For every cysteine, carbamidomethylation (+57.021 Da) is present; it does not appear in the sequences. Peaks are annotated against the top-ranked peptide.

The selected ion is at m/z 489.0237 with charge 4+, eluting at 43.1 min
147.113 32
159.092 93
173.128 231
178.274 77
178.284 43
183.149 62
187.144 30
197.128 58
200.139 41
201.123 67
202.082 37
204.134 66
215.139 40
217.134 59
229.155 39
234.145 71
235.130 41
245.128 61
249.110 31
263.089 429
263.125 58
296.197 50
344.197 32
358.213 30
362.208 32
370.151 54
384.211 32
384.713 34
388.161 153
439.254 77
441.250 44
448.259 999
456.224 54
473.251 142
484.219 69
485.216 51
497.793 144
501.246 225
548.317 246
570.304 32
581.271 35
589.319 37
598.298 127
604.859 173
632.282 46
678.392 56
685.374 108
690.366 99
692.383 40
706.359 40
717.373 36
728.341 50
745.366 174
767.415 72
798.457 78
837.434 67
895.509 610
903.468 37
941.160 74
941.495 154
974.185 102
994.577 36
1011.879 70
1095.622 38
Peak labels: y1 at 147.11 | immonium W at 159.09 | internal TV-CO at 173.13 | internal IT-CO at 187.14 | internal VP at 197.13 | internal TV at 201.12 | internal SN at 202.08 | y2 at 204.13 | internal IT at 215.14 | internal PF-CO at 217.13 | internal PF at 245.13 | internal FIT-H2O at 344.20 | internal IPF at 358.21 | internal FIT at 362.21 | b3-H2O at 370.15 | b3 at 388.16 | y8-H2O 2+ at 439.25 | y8 2+ at 448.26 | a4 at 473.25 | b4-NH3 at 484.22 | y9 2+ at 497.79 | b4 at 501.25 | y10 2+ at 548.32 | a5 at 570.30 | b5-NH3 at 581.27 | b5 at 598.30 | y11 2+ at 604.86 | y12 2+ at 678.39 | y6 at 685.37 | internal PLSRTH at 692.38 | a6 at 717.37 | b6-NH3 at 728.34 | b6 at 745.37 | y7 at 798.46 | y8 at 895.51 | b8-H2O at 941.50 | y9 at 994.58 | y10 at 1095.62
Interpretation: WSNIPFITVPLSRTHGK (confidence 0.99)
Mods: none; Elemental formula: C91H141N25O23; Calculated monoisotopic mass: 1952.0632 Da; Backbone bonds with an ion: 11 of 16; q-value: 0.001; Source protein: Delta-1-pyrroline-5-carboxylate synthase (ALDH18A1, P54886); Location: 43-59; Organism: Homo sapiens; Peptide ends: one end was not made by the enzyme

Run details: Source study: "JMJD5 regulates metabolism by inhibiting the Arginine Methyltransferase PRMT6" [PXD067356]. Organisms in this study: Homo sapiens and Mus musculus. Conditions of this sample: genotype: JMJD5 wild type. The digestion used trypsin. Fragmentation: HCD; instrument: Orbitrap Fusion Lumos.